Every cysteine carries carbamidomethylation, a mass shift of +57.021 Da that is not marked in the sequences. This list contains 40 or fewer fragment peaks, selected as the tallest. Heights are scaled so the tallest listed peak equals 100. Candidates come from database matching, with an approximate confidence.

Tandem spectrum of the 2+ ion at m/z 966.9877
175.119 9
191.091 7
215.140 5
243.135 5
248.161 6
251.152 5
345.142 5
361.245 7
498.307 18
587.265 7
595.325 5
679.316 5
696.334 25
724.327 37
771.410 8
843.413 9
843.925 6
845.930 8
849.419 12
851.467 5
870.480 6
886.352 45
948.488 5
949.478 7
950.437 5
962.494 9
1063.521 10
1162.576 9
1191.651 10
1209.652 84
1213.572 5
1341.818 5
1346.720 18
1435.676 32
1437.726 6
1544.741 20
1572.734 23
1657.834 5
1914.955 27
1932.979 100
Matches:
#1 IESEQHPEIVSADHLTK (99%)
Modifications: none; Error: +1.0 ppm; Bond coverage: 9 of 16; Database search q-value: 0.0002; Neutral mass: 1931.961 Da
Peak labels:
* 215.140 = a2
* 243.135 = b2
* 248.161 = y2
* 251.152 = internal HL
* 345.142 = internal SEQ
* 361.245 = y3
* 498.307 = y4
* 587.265 = b5
* 595.325 = y5-H2O
* 696.334 = a6
* 724.327 = b6
* 771.410 = y7
* 843.413 = b15++
* 845.930 = y15++
* 870.480 = y8
* 950.437 = b8
* 1063.521 = b9
* 1162.576 = b10
* 1191.651 = y11-H2O
* 1209.652 = y11
* 1346.720 = y12
* 1435.676 = b13
* 1544.741 = a14
* 1572.734 = b14
* 1932.979 = precursor

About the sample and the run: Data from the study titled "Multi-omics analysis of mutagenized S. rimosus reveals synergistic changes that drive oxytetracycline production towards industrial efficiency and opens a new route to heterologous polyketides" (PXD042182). This one is from Streptomyces rimosus subsp. rimosus. Recorded for this sample: material: cells. Peptides were produced with trypsin as the protease. Acquisition was done on Q Exactive HF. The peak lists were processed by MaxQuant, which moves fragments of known charge to their 1+ m/z.